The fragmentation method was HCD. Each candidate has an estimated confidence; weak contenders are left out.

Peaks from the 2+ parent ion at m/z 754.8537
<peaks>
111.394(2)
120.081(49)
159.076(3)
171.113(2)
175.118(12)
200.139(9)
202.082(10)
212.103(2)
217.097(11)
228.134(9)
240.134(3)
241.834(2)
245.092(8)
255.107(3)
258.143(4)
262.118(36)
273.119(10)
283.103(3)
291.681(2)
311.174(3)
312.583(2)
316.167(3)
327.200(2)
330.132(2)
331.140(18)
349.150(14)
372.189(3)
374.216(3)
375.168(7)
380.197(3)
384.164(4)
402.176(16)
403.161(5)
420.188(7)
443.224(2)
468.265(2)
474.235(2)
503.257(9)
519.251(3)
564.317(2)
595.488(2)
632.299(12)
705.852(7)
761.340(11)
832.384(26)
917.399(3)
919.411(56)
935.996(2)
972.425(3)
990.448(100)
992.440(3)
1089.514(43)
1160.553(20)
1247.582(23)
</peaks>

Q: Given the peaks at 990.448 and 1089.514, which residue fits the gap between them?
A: The distance between the peaks is 99.066, which fits the residue mass of valine (V), 99.068.

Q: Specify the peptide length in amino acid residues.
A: The peptide has 14 residues.

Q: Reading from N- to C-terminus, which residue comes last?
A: R, that is, arginine.

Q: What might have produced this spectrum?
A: FNSAVASAEEEQAR (confidence 99%)

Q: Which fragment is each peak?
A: 120.081 (F immonium), 159.076 (int(SA)), 171.113 (int(AV)), 175.118 (y1), 202.082 (int(NS)), 240.134 (int(SAV-H2O)), 245.092 (b2-NH3), 255.107 (int(NSA-H2O)), 258.143 (int(SAV)), 262.118 (b2), 273.119 (int(NSA)), 330.132 (int(AEE)), 331.140 (b3-H2O), 349.150 (b3), 372.189 (int(NSAV)), 374.216 (y3), 402.176 (b4-H2O), 403.161 (b4-NH3), 420.188 (b4), 503.257 (y4), 519.251 (b5), 632.299 (y5), 761.340 (y6), 832.384 (y7), 919.411 (y8), 990.448 (y9), 1089.514 (y10), 1160.553 (y11), 1247.582 (y12)

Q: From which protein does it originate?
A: Golgin subfamily A member 2 (GOLGA2, Q08379), residues 740 to 753 (other genes whose proteins hold it: 1).

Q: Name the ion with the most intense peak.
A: The peak at m/z 990.448 is assigned to y9, which represents the last 9 residues (ASAEEEQAR), charge 1+.

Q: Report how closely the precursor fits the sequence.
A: Calculated m/z 754.8524 implies an error of +1.7 ppm.